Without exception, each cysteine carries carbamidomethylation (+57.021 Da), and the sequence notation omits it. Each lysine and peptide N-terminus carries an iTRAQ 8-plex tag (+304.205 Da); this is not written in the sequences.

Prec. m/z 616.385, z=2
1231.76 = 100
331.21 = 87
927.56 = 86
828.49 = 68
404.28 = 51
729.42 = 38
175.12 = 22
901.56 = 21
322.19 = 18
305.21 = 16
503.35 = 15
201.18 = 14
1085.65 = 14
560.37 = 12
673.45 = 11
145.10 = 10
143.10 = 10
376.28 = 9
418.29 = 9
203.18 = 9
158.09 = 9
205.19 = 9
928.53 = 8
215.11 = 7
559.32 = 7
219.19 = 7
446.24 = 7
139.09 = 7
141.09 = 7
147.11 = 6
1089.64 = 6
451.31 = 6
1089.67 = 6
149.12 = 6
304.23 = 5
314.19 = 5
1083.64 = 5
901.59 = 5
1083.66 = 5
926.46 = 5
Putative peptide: VVGLLDVGR 0.99
Share of listed intensity explained: 65% | Bonds covered: 7 of 8 | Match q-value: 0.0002 | Protein match: Collagen alpha-4(VI) chain-like (COL6A3, A0ABI7ZRI3) | Residues: 260-268 | Protein's organism: Felis catus | Measured neutral mass: 1230.755 Da | Order not shown by the fragments: V7-G8
Assignments: 175.12 = y1, 331.21 = y3, 446.24 = y4, 559.32 = y5, 729.42 = y7, 828.49 = y8, 404.28 = b1, 503.35 = b2, 560.37 = b3, 673.45 = b4, 901.56 = b6, 158.09 = y1-NH3, 215.11 = y2-NH3, 314.19 = y3-NH3, 376.28 = a1, 1231.76 = parent, 305.21 = intact tag

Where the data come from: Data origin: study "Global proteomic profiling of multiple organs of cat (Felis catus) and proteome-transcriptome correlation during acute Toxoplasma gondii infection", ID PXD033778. Sample organism: Felis catus. Conditions of this sample: time: 7 days post-infection. Cleaved with trypsin. MS used: TripleTOF 5600.